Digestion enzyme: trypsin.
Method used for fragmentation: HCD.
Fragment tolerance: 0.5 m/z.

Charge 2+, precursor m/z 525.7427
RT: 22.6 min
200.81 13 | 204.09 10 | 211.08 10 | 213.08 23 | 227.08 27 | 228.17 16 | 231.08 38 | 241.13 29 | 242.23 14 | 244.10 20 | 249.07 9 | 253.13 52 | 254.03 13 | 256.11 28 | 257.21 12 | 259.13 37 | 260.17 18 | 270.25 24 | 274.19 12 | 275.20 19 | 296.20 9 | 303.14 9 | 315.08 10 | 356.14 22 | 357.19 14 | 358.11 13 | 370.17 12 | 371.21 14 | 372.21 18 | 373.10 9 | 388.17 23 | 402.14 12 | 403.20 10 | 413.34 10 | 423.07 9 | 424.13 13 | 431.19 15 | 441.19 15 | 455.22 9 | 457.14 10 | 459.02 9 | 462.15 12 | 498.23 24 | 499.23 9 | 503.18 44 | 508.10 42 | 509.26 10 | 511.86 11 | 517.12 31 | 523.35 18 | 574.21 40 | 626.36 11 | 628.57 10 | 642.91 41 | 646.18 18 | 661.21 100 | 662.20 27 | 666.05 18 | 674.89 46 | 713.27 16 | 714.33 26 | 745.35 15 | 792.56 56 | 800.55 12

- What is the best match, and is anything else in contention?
  EEMSADQLK
Match confidence: confident

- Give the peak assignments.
  260.17 (y2) | 388.17 (y3) | 503.18 (y4) | 574.21 (y5) | 661.21 (y6) | 259.13 (b2) | 370.17 (y3-H2O) | 231.08 (a2) | 517.12 (prec-H2O++) | 662.20 (y6 iso1)

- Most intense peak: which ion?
  The peak at m/z 661.21 is y6: the last 6 residues (SADQLK), charge 1+.

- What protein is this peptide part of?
  Sporulation killing factor maturation protein SkfB (skfB, O31423), residues 66 to 74.